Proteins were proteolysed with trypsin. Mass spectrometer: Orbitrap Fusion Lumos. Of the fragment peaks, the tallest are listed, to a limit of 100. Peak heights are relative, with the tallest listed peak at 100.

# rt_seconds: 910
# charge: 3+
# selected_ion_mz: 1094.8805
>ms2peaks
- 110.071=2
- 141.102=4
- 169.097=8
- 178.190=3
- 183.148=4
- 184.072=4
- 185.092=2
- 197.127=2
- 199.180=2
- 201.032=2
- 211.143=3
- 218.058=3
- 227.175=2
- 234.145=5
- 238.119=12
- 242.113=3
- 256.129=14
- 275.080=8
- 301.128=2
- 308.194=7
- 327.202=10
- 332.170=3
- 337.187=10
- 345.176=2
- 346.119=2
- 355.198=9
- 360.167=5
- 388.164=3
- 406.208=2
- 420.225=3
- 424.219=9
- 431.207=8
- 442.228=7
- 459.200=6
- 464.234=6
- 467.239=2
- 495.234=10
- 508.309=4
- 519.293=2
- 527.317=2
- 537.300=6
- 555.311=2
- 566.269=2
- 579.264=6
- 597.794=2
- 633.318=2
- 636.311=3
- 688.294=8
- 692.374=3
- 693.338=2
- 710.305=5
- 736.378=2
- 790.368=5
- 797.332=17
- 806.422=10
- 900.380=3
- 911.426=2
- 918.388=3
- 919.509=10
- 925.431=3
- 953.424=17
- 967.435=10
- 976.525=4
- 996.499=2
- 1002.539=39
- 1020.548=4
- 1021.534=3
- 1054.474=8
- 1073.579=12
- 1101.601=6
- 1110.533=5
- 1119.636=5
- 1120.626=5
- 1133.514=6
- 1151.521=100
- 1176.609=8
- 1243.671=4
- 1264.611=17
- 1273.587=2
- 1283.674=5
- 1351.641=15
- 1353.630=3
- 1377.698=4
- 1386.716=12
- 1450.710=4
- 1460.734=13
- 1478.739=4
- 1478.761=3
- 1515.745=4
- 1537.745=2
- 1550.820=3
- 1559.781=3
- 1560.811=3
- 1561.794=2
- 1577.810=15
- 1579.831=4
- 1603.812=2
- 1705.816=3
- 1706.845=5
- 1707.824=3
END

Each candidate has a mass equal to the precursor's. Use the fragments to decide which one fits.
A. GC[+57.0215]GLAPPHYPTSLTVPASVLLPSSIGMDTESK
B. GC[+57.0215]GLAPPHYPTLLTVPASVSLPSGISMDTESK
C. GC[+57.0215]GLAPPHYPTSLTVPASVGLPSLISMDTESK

GC[+57.0215]GLAPPHYPTLLTVPASVSLPSGISMDTESK, candidate B.

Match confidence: high, 99%
Identified fragments:
110.071	imm. H
141.102	int(AP-CO)
169.097	int(AP)
183.148	int(LP-CO)
185.092	int(PS)
197.127	int(VP)
199.180	int(LL-CO)
211.143	int(LP)
218.058	b2
227.175	int(LL)
234.145	y2
238.119	int(PAS-H2O)
242.113	int(PSG)
256.129	int(PAS)
275.080	b3
301.128	int(HY)
332.170	int(PPH)
345.176	y3-H2O
355.198	int(VPAS)
360.167	a4
388.164	b4
431.207	a5
442.228	int(PASVS)
459.200	b5
464.234	y4
495.234	int(PPHY)
555.311	int(PASVSL)
579.264	y5
693.338	int(PPHYPT)
710.305	y6
790.368	b8
797.332	y7
925.431	a9
953.424	b9
967.435	y9
1054.474	y10
1133.514	b11-H2O
1151.521	b11
1243.671	b25^2
1264.611	b12
1351.641	y13
1377.698	b13
1450.710	y14
1460.734	b29^2
1478.739	b14
1537.745	y15
1559.781	b15-H2O
1577.810	b15
1705.816	y17